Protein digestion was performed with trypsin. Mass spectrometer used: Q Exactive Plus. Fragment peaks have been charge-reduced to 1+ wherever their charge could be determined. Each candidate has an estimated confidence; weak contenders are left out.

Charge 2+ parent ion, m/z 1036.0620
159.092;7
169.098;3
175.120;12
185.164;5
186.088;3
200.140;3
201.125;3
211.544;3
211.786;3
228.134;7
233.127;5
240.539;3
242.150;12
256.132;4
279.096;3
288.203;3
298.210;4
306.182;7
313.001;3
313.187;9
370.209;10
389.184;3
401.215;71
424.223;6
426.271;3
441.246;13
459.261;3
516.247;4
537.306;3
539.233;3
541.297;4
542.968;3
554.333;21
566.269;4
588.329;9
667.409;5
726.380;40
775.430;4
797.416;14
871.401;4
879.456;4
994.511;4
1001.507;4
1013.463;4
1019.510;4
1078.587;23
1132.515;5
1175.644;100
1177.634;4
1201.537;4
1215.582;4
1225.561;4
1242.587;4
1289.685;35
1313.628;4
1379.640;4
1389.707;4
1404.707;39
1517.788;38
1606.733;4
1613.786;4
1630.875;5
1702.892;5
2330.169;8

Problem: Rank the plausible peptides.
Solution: LQQALLDNPPALAPLDPER
Reliability: high
Runners-up: none found

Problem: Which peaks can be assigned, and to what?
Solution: internal PA 169.098; y1 175.120; b2 242.150; internal ALL 298.210; internal QAL 313.187; b3 370.209; y3 401.215; b4-NH3 424.223; internal QALL 426.271; b4 441.246; y4 516.247; b5-NH3 537.306; b5 554.333; y11^2+ 588.329; b6 667.409; y6 726.380; y7 797.416; b8-NH3 879.456; y10 1078.587; y11 1175.644; y12 1289.685; y13 1404.707; y14 1517.788; y15 1630.875